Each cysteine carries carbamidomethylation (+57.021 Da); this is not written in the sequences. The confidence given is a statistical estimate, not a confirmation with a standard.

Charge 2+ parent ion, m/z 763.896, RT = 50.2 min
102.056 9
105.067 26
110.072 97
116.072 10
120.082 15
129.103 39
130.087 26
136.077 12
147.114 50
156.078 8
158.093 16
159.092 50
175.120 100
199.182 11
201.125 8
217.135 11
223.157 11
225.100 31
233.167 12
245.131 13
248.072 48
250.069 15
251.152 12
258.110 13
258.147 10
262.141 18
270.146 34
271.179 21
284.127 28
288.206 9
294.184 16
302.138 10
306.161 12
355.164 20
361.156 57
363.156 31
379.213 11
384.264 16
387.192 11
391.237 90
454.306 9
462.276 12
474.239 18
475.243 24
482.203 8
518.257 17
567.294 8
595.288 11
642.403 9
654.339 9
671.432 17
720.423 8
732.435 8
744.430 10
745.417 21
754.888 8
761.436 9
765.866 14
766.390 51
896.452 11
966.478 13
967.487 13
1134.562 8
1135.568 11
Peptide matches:
1. HSEQISTIINQEK	very strong, 99%
Modifications: none
Elemental formula: C64H107N19O24
Explained intensity: 25%
Bonds covered: 7 of 12
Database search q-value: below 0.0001
Protein: Protein-lysine N-methyltransferase (CAALFM_C114160WA, A0A1D8PFW1)
Protein positions: 561-573
Taxon: Candida albicans
Observed mass: 1525.777 Da
Ions assigned: 147.114 [y1]; 518.257 [y4]; 744.430 [y6]; 225.100 [b2]; 482.203 [b4]; 595.288 [b5]; 896.452 [b8]; 129.103 [y1-H2O]; 130.087 [y1-NH3]; 258.147 [y2-H2O]; 387.192 [y3-NH3]; 567.294 [a5]; 754.888 [prec-H2O(2+)]; 102.056 [imm E]; 110.072 [imm H]

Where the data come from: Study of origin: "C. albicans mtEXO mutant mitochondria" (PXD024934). The analysed material came from Candida albicans. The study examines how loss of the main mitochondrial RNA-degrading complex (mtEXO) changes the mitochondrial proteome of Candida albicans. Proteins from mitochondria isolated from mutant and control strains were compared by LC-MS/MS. Conditions of this sample: material: isolated mitochondria; extract: FASP trypsin digest. Protease: trypsin. Mass spectrometer LTQ Orbitrap Elite, fragmentation HCD.